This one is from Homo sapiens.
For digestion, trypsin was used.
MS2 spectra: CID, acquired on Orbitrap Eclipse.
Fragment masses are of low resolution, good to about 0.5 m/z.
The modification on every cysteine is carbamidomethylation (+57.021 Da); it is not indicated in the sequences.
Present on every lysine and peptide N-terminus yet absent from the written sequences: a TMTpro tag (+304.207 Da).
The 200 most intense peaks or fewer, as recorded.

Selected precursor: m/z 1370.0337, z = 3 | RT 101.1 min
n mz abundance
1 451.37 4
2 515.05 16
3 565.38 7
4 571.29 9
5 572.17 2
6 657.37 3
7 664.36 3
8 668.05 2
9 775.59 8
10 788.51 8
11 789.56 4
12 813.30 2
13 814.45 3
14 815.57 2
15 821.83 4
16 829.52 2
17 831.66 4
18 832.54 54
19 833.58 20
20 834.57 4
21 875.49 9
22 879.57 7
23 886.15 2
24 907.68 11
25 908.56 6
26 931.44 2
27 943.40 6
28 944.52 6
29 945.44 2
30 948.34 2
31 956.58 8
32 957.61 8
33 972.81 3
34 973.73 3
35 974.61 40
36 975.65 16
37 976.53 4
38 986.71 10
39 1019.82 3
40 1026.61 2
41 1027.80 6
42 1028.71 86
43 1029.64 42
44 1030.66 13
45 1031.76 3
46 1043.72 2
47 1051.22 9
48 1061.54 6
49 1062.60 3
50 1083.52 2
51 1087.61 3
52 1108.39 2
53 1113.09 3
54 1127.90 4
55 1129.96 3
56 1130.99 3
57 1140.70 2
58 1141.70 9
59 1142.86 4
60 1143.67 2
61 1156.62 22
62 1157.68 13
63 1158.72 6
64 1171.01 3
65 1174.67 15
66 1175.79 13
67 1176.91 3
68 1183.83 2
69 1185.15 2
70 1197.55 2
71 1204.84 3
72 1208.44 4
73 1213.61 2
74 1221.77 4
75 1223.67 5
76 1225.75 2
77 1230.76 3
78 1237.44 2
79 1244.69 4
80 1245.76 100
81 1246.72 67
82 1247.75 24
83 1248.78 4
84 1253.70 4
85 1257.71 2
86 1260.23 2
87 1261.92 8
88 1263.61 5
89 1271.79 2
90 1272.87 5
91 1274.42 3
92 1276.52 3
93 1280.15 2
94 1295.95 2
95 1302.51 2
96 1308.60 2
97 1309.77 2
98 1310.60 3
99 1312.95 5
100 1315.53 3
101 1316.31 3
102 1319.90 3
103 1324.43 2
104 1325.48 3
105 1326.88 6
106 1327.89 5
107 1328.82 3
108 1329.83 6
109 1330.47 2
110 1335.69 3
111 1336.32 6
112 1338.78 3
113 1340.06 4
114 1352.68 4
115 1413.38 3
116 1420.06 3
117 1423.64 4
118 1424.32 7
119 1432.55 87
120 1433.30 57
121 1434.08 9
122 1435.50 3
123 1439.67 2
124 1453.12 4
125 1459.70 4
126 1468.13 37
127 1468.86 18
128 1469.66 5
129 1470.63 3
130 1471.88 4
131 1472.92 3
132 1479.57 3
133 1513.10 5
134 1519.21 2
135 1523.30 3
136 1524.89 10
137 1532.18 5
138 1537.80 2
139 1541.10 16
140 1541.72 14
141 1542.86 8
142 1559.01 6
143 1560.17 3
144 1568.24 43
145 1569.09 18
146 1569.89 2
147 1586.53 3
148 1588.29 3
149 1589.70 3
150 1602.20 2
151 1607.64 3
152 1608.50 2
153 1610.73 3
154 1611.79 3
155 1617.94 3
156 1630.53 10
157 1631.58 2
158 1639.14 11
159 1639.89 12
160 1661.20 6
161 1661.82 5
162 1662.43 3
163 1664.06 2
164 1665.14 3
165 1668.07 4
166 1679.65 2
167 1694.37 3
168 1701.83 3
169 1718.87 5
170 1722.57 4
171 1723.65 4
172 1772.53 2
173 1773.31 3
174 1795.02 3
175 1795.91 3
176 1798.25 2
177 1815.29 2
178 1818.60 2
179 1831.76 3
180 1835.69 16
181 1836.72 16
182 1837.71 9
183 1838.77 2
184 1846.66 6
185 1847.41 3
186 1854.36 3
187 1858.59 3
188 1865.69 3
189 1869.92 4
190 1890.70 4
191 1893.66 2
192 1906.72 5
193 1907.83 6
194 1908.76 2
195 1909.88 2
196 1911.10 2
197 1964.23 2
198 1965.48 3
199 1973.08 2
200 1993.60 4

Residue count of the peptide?
A total of 32 residues.

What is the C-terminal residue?
Lysine, written K.

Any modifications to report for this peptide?
No, there is none to report.

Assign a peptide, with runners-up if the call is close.
LQELSVSLAPEDDCFQSAGDWQGELPVGPLNK [0.99]

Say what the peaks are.
451.37 y1, 515.05 y7^2, 565.38 y2, 571.29 y8^2, 657.37 b3-18, 775.59 y4, 788.51 b4, 789.56 b4+i, 832.54 y5, 833.58 y5+i, 875.49 b5, 907.68 y14^2, 956.58 b6-18, 974.61 b6, 975.65 b6+i, 986.71 y16^2, 1028.71 y7, 1029.64 y7+i, 1141.70 y8, 1142.86 y8+i, 1156.62 b8-18, 1174.67 b8, 1175.79 b8+i, 1245.76 b9, 1246.72 b9+i, 1309.77 y10-18, 1432.55 y23^2, 1468.13 y24^2, 1471.88 b11, 1472.92 b11+i, 1541.10 b25^2, 1568.24 y26^2, 1639.14 b27^2, 1701.83 b13

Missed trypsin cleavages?
No site was missed.

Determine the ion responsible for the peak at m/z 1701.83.
That peak, m/z 1701.83, is b13: the first 13 residues (LQELSVSLAPEDD), charge 1+.